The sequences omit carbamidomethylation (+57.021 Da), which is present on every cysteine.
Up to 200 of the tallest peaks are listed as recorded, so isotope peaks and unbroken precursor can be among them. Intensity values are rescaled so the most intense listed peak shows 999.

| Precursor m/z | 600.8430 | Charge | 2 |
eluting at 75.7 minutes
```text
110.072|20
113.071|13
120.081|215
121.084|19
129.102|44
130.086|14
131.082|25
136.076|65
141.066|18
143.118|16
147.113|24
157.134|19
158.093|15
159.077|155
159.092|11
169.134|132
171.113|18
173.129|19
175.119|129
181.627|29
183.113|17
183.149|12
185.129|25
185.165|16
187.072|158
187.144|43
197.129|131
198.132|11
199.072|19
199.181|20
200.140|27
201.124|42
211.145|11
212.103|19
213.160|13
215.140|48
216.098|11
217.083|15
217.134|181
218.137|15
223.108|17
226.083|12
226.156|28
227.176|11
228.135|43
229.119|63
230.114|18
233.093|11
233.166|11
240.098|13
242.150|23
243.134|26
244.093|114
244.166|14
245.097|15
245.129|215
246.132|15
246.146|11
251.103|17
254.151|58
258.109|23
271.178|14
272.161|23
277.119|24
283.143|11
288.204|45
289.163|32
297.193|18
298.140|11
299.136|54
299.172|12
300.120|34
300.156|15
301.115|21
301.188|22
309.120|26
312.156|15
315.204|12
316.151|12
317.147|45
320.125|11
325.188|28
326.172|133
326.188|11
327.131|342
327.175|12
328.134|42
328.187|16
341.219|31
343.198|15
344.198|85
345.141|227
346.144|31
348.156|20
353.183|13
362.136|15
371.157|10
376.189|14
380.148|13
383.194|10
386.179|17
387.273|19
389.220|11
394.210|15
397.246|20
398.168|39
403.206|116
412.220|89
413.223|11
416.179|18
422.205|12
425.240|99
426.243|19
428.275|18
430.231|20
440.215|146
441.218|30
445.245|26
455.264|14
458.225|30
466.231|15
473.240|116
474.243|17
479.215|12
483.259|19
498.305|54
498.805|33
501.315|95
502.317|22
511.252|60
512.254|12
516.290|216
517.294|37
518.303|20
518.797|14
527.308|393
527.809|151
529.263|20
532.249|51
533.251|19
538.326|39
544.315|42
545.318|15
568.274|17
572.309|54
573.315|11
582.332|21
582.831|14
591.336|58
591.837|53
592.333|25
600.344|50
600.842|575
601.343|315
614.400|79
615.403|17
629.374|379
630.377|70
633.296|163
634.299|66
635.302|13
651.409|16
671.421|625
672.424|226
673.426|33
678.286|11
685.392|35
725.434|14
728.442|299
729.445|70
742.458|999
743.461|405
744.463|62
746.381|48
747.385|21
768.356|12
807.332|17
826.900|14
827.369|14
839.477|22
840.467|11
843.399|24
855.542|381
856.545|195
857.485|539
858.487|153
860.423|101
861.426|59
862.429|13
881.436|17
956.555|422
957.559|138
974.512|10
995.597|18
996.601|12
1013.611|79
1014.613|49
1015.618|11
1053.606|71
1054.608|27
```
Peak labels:
- imm F, 120.081
- imm F isotope, 121.084
- y1-NH3, 158.093
- y1, 175.119
- a2, 217.134
- a2 isotope, 218.137
- b2, 245.129
- b2 isotope, 246.132
- y3, 289.163
- internal PVE, 326.172
- internal PVE isotope, 327.175
- internal VEV, 328.187
- internal LIN, 341.219
- b3, 344.198
- y4-NH3, 386.179
- y4, 403.206
- internal PVEV, 425.240
- internal PVEV isotope, 426.243
- a4, 445.245
- b4, 473.240
- b4 isotope, 474.243
- y5, 516.290
- y5 isotope, 517.294
- y5 2nd isotope, 518.303
- y10-NH3 2+, 518.797
- y10 2+, 527.308
- y10 2+ isotope, 527.809
- internal PVEVL, 538.326
- a5, 544.315
- a5 isotope, 545.318
- b5, 572.309
- b5 isotope, 573.315
- precursor 2+, 600.842
- precursor 2+ isotope, 601.343
- y6, 629.374
- y6 isotope, 630.377
- internal PVEVLI, 651.409
- b6, 685.392
- y7, 728.442
- y7 isotope, 729.445
- y8-H2O, 839.477
- y8-NH3, 840.467
- y8, 857.485
- y8 isotope, 858.487
- y9, 956.555
- y9 isotope, 957.559
- y10, 1053.606
- y10 isotope, 1054.608
Proposed peptide: FPVEVLINGGR
Conf.: secure
Modifications: none | Error: +4.3 ppm | Intensity explained: 42% | Bonds covered: 9 of 10 | Neutral mass: 1199.671 Da | Residues the ladder does not order: none

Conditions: This one is from Cricetulus griseus. Sample conditions: strain: CHO-K1GS (non-antibody producing); material: cell pellet; medium: CD FortiCHO with 4 mM L-glutamine; treatment: cycloheximide before harvest; dose: 100 µg/ml for 5 min; time: 96 h (exponential phase). Cleaved with trypsin. Spectra were acquired by HCD fragmentation; the instrument was Orbitrap Eclipse.